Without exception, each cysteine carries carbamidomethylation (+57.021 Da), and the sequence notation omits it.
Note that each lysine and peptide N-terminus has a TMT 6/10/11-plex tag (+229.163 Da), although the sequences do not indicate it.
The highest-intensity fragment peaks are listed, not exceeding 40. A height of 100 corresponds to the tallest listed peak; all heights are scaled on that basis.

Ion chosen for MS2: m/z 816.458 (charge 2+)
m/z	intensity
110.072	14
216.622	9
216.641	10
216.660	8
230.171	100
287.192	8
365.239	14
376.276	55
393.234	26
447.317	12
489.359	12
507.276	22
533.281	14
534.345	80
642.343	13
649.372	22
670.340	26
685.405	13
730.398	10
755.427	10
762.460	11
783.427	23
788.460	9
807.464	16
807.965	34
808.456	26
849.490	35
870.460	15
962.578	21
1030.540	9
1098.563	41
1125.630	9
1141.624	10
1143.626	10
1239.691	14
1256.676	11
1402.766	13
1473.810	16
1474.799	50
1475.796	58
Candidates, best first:
1) YNYLSLDSAK (0.99)
Intensity explained: 62%
Cleavages seen: 9 of 9
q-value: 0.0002
Protein: Unconventional myosin-Ib (Myo1b, Q05096)
Species: Rattus norvegicus
Measured neutral mass: 1630.901 Da
Order not shown by the fragments: none
Annotated peaks:
y1	376.276
y2	447.317
y3	534.345
y4	649.372
y5	762.460
y6	849.490
y7	962.578
y8	1125.630
y9	1239.691
b1	393.234
b2	507.276
b3	670.340
b4	783.427
b5	870.460
b7	1098.563
a1	365.239
a3	642.343
a4	755.427
prec-H2O^2	807.464
tag ion	230.171

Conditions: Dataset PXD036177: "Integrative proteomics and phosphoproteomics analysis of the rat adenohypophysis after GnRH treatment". Biological source: Rattus norvegicus. Sample conditions: material: adenohypophysis; multiplexed conditions: negative control and GnRH (gonadorelin) treated. The proteins underwent trypsin digestion. Spectra from Q Exactive HF, fragmentation method HCD.